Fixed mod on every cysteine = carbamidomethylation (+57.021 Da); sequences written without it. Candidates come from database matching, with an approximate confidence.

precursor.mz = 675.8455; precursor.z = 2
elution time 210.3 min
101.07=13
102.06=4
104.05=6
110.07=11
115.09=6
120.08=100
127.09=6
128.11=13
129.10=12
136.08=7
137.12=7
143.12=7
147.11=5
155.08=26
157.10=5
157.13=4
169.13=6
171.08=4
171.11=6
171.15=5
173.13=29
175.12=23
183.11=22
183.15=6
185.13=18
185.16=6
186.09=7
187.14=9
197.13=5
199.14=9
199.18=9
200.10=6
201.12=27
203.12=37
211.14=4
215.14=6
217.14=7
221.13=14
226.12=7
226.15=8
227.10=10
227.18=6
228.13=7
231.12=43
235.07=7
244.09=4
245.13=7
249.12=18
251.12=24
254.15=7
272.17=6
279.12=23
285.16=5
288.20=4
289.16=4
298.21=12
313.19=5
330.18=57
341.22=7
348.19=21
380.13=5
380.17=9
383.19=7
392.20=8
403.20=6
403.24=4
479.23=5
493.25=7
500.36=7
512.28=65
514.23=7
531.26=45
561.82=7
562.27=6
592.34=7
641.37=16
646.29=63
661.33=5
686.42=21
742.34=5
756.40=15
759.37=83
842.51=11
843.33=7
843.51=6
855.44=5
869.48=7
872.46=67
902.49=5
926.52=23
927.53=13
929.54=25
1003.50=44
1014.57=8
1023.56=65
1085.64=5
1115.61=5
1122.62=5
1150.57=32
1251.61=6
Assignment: VTFMLLDQNNR
Match confidence: 0.99
Elemental formula: C58H95N17O18S
Monoisotopic mass: 1349.6762 Da
Precursor mass error: +0.2 ppm
Matched intensity: 52%
Bond coverage: 10 of 10
Protein match: TNF receptor-associated factor 1 (TRAF1, Q13077)
Location: 345-355
Order not fixed by the main ion series: none
Identified fragments: 101.07 is Q immonium, 104.05 is M immonium, 120.08 is F immonium, 173.13 is a2, 175.12 is y1, 183.11 is b2-H2O, 199.18 is internal LL-CO, 201.12 is b2, 217.14 is internal ML-CO, 221.13 is internal TF-CO, 227.18 is internal LL, 244.09 is internal DQ, 245.13 is internal ML, 249.12 is internal TF, 251.12 is internal FM-CO, 279.12 is internal FM, 289.16 is y2, 330.18 is b3-H2O, 348.19 is b3, 392.20 is internal FML, 403.20 is y3, 479.23 is b4, 493.25 is y8-H2O++, 514.23 is y4-NH3, 531.26 is y4, 646.29 is y5, 742.34 is y6-NH3, 759.37 is y6, 872.46 is y7, 1003.50 is y8, 1150.57 is y9, 1251.61 is y10

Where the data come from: Sample origin: Homo sapiens. The sample: material: formalin-fixed paraffin-embedded tumor tissue; clinical group: diffuse large B-cell lymphoma; mixed: patient tumor and super-SILAC cell line standard; extract: tryptic peptides, strong anion exchange fractionation. Enzyme: trypsin. Fragmentation was carried out by HCD.